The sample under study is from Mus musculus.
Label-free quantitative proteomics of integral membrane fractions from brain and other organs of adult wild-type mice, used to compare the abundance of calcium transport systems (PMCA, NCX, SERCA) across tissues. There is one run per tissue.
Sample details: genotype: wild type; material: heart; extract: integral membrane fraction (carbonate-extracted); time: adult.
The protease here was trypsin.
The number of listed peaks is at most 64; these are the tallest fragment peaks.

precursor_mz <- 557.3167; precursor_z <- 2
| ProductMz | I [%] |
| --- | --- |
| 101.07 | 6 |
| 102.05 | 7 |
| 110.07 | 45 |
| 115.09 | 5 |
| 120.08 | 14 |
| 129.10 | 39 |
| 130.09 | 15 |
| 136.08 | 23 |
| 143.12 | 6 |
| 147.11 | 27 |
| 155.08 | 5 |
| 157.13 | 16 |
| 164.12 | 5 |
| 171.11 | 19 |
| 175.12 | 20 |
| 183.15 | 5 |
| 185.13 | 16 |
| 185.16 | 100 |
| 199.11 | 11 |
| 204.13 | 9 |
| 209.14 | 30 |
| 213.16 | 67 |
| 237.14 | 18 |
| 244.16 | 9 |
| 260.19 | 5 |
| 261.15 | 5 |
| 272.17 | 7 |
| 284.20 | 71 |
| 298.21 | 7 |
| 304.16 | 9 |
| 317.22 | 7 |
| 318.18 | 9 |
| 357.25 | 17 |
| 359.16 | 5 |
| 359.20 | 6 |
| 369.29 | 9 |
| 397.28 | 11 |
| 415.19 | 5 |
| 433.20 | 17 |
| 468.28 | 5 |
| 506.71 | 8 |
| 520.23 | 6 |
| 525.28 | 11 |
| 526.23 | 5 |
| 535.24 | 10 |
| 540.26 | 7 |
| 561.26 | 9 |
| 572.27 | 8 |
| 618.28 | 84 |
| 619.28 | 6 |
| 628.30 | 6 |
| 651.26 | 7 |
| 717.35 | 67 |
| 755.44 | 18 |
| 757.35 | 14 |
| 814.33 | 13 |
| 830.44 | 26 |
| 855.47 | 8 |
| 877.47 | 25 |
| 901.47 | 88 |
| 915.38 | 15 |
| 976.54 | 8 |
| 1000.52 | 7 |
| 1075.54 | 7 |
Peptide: IVALVGQS[+27.9949]GGGK [fairly confident, 90%]
Modifications: formylation on S8; Molecular formula: C48H84N14O16; Taxon: Mus musculus; Order taken from the database: I1-V2
Ion assignments:
mz,ion
101.07,imm(Q)
129.10,y1-H2O
130.09,y1-NH3
143.12,int VA-CO
147.11,y1
157.13,int AL-CO
171.11,int VA
185.13,int AL
185.16,a2
204.13,y2
213.16,b2
261.15,y3
284.20,b3
318.18,y4
369.29,a4
397.28,b4
415.19,y5-H2O
433.20,y5
561.26,y6
618.28,y7
717.35,y8
830.44,y9
901.47,y10